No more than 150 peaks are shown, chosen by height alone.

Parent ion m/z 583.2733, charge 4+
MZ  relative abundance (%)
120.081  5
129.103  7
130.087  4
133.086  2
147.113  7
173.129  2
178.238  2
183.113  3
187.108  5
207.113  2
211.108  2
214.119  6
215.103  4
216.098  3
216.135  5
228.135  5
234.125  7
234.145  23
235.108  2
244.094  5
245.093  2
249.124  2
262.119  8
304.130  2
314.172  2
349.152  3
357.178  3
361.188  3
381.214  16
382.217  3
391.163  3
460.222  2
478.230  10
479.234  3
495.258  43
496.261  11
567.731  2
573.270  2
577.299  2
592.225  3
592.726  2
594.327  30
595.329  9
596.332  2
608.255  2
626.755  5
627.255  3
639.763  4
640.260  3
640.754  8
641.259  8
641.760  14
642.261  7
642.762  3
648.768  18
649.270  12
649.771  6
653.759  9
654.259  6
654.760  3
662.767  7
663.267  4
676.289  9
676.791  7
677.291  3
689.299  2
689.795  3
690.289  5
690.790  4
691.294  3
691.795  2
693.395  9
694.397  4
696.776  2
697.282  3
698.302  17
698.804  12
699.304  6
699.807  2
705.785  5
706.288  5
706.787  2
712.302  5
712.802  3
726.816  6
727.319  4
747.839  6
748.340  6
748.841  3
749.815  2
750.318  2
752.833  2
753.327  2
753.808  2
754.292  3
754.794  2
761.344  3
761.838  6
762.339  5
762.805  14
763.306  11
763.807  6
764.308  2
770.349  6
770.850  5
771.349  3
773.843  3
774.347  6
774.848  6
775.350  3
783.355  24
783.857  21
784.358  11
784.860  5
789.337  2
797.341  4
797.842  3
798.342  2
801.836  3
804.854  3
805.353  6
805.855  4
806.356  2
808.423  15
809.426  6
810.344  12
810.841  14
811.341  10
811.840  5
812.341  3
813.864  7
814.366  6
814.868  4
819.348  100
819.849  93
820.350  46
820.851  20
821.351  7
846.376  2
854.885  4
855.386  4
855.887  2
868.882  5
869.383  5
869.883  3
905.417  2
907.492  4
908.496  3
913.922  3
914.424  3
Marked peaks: 120.081 immonium F | 129.103 y1-H2O | 130.087 y1-NH3 | 147.113 y1 | 211.108 b2-NH3 | 216.135 y2-H2O | 228.135 b2 | 234.145 y2 | 349.152 internal NFS | 357.178 b3 | 361.188 internal VNF | 381.214 y3 | 382.217 y3 13C | 391.163 internal NEF | 460.222 internal C(+57.02)TVV | 478.230 y4-NH3 | 479.234 y4-NH3 13C | 495.258 y4 | 496.261 y4 13C | 577.299 y5-NH3 | 594.327 y5 | 595.329 y5 13C | 596.332 y5 13C2 | 693.395 y6 | 694.397 y6 13C | 761.344 y13-H2O²⁺ | 761.838 y13-NH3²⁺ | 762.339 y13-NH3²⁺ 13C | 770.349 y13²⁺ | 770.850 y13²⁺ 13C | 771.349 y13²⁺ 13C2 | 804.854 y14-H2O²⁺ | 805.353 y14-NH3²⁺ | 805.855 y14-NH3²⁺ 13C | 806.356 y14-NH3²⁺ 13C2 | 813.864 y14²⁺ | 814.366 y14²⁺ 13C | 814.868 y14²⁺ 13C2 | 846.376 y7 | 905.417 y16-NH3²⁺ | 913.922 y16²⁺ | 914.424 y16²⁺ 13C
First choice: INEFSISSFC(+57.02)TVVDVVNFSK + a calcium ion in place of two protons (+37.947 Da) (site open)
Est. probability: 90%
Alternatives: n/a
Organism: Homo sapiens | Observed mass: 2329.064 Da

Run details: Sample from Homo sapiens. The sample: material: nucleus pulposus; clinical group: adolescent idiopathic scoliosis (young, non-degenerated); treatment: ex vivo explant culture with heavy arginine and lysine in hypoxia (1% oxygen); time: 7 days; medium: arginine- and lysine-free alpha-MEM with 10% dialysed FBS, Arg6 and Lys4. Cleavage enzyme: trypsin. The fragmentation method was HCD, and the measurements were made on Orbitrap Fusion Lumos.